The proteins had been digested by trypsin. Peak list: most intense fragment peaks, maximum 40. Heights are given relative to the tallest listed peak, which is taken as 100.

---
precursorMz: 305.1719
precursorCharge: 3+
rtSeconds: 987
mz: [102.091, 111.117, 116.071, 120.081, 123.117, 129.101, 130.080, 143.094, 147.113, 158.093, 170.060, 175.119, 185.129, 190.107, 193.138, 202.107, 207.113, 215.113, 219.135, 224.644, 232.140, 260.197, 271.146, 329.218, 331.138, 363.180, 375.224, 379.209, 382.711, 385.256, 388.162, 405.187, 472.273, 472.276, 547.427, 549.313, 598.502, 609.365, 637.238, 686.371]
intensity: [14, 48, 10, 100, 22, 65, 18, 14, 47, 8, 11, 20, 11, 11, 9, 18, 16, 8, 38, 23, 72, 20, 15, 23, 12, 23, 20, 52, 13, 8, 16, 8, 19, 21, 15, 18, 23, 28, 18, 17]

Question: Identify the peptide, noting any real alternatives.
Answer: NLHGIFGR 0.95; or NLHGLFGR 0.05
Mass alone cannot separate the I and L versions.

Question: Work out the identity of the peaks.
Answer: y1 175.119, y2 232.140, y3 379.209, y3++ 190.107, y5 549.313, y6 686.371, y1-NH3 158.093, y2-NH3 215.113, b4-NH3 405.187, imm. F 120.081

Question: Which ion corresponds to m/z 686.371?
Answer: Ion y6 is the peak at m/z 686.371: the last 6 residues (HGIFGR), charge 1+.

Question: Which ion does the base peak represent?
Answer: It is imm. F at m/z 120.081: the immonium ion of phenylalanine.

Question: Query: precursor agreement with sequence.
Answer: Calculated m/z 305.1716 implies an error of +1.0 ppm.